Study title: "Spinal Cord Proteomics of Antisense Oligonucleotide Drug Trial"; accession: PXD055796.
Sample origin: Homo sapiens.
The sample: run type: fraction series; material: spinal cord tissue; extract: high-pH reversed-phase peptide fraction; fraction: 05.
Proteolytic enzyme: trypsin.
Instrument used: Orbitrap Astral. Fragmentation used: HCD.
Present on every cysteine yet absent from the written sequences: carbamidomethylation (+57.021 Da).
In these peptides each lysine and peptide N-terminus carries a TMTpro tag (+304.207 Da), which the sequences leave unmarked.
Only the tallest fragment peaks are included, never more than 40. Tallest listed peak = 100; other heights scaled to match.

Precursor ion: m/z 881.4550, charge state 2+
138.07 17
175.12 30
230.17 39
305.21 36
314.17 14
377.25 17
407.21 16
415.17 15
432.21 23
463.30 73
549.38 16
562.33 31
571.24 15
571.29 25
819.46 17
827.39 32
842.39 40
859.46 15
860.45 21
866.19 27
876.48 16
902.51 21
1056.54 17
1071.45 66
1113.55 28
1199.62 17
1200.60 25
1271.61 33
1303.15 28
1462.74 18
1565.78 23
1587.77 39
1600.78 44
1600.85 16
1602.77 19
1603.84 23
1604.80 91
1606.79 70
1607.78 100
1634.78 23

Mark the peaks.
y1 +R at 175.12; y3 +CP at 432.21; y7 at 842.39; y9 +LT at 1056.54; y10 +G at 1113.55; y11 +S at 1200.60; y12 +A at 1271.61; b2 +WA at 562.33; b5 +SGL at 819.46; b12 at 1587.77; y3-NH3 at 415.17; b6-H2O at 902.51; b9-NH3 at 1199.62; a1 at 463.30; intact tag at 305.21

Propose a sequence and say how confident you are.
WASGLTPAQNCPR
How sure: 99%
Alternatives: none close

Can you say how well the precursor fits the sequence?
The error is +0.1 ppm relative to the theoretical m/z of 881.4549.

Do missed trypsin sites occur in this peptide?
None present.